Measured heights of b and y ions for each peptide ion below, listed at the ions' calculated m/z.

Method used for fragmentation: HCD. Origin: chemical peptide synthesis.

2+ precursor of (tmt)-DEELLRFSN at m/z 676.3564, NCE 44
- 133.061 9 y1
- 220.093 7 y2
- 345.197 37 b1
- 367.161 2 y3
- 474.240 31 b2
- 493.279 10 b6++
- 523.262 5 y4
- 603.282 100 b3
- 610.330 3 b8++
- 636.346 3 y5
- 716.366 62 b4
- 749.430 6 y6
- 829.450 14 b5
- 878.473 4 y7
- 1007.516 9 y8

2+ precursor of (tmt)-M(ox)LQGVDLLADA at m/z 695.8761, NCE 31
- 205.082 7 y2
- 276.119 3 y3
- 377.206 2 b1
- 389.203 1 y4
- 490.290 4 b2
- 502.287 2 y5
- 618.348 18 b3
- 675.370 13 b4
- 774.438 12 b5
- 889.465 100 b6
- 1002.549 66 b7
- 1115.633 9 b8
- 1186.670 2 b9

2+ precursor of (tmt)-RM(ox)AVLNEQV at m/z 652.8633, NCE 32
- 246.145 18 y2
- 386.271 6 b1
- 408.752 12 b5++
- 465.773 18 b6++
- 530.295 71 b7++
- 594.324 100 b8++
- 604.344 6 b3
- 703.412 12 b4
- 816.496 12 b5
- 930.539 6 b6
- 1059.582 12 b7